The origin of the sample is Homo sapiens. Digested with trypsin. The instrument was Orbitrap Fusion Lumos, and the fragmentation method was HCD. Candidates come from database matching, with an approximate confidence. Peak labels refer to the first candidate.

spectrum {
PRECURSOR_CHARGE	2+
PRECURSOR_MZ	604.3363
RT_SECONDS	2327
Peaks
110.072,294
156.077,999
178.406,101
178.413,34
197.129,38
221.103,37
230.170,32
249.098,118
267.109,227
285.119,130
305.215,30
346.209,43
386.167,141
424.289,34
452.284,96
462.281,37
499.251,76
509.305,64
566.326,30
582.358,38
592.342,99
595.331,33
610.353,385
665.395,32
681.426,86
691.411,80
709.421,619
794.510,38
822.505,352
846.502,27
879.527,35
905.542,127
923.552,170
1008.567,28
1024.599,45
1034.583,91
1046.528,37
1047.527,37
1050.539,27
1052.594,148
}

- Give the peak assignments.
  * 110.072 = imm H
* 156.077 = y1
* 267.109 = y2-18
* 285.119 = y2
* 305.215 = tag ion
* 386.167 = y3
* 424.289 = a1
* 452.284 = b1
* 499.251 = y4
* 509.305 = b2
* 582.358 = a3
* 592.342 = b3-18
* 595.331 = precursor-18^2
* 610.353 = b3
* 681.426 = a4
* 691.411 = b4-18
* 709.421 = b4
* 794.510 = a5
* 822.505 = b5
* 905.542 = b6-18
* 923.552 = b6
* 1024.599 = a7
* 1034.583 = b7-18
* 1052.594 = b7

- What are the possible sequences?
  [+304.2071]-FGTVLTEH (high, 99%)

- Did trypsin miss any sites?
  No missed cleavages.